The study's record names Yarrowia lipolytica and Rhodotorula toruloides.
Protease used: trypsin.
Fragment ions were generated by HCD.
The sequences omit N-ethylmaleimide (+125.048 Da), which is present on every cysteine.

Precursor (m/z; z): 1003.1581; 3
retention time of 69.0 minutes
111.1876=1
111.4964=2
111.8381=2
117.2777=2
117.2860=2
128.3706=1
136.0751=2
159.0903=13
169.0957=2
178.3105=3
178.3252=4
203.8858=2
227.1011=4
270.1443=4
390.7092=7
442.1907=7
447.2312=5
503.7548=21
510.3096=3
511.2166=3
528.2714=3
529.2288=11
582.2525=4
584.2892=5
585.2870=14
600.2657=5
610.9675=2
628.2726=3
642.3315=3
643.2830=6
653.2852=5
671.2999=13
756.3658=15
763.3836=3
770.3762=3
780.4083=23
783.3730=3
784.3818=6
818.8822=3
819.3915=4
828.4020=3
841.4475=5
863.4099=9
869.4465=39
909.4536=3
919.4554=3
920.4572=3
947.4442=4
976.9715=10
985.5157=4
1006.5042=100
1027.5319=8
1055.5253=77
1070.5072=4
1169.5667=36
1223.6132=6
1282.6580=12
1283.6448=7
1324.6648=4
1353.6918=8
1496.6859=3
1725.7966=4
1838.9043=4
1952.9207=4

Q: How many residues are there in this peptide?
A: Length: 28 residues.

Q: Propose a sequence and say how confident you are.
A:
1) RDAADNILWPATGDSAALYPEPVHNTGR: confident, 99%

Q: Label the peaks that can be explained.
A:
imm Y	136.0751
imm W	159.0903
int PA	169.0957
int PE	227.1011
int PAT	270.1443
y7++	390.7092
int PATGD	442.1907
y4	447.2312
y9++	503.7548
int ILWP	510.3096
b9++	528.2714
b5	529.2288
y5	584.2892
y10++	585.2870
b6	643.2830
b7	756.3658
y7-NH3	763.3836
y7	780.4083
b15-H2O++	783.3730
b16-H2O++	818.8822
b16-NH3++	819.3915
a8	841.4475
b17++	863.4099
b8	869.4465
y8	909.4536
y18-H2O++	919.4554
y19++	976.9715
y9	1006.5042
a9	1027.5319
b9	1055.5253
y10	1169.5667
b11	1223.6132
y11	1282.6580
b12	1324.6648
y12	1353.6918
b17	1725.7966
b18	1838.9043
y19	1952.9207

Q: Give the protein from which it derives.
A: BY PROTMAP: gi|342319870|gb|EGU11815.1| Proteophosphoglycan ppg4 [Rhodotorula glutinis ATCC 204091] (FGENESH: predicted gene_3.269, A0A0K3CBE7, Rhodotorula toruloides), residues 1140 to 1167; number of other genes with the same peptide: 3.

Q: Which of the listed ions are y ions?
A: y4, y5, y7, y8, y9, y10, y11, y12 and y19.

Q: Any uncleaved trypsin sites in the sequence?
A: 1 (after R1).

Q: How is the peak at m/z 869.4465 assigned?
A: Peak at m/z 869.4465, assigned b8: the first 8 residues (RDAADNIL), charge 1+.